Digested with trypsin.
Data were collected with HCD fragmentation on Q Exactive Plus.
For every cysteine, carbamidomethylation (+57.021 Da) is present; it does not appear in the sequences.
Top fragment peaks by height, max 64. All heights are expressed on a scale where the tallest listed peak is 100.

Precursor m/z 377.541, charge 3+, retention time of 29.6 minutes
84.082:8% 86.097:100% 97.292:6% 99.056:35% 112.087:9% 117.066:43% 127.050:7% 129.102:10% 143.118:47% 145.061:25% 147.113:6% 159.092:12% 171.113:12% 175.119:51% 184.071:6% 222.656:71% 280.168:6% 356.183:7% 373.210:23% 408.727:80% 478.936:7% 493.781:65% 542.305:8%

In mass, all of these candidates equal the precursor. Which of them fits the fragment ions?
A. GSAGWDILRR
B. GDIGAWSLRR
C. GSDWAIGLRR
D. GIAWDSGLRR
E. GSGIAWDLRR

(E)
Ion types: b and y; matched: 4 for A, 2 for B, 4 for C, 3 for D and 7 for E.

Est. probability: 0.99
Matched peaks:
y1 +R 175.119
y3(2+) +LR 222.656
y4(2+) +D 280.168
y5(2+) +W 373.210
y6(2+) +A 408.727
y8(2+) +GI 493.781
b2 +GS 145.061
y4-17 542.305
b2-18 127.050
b3-18 184.071
a2 117.066
int(GI-28) 143.118
int(GI) 171.113
L/I immonium 86.097
R-17 immonium 112.087
W immonium 159.092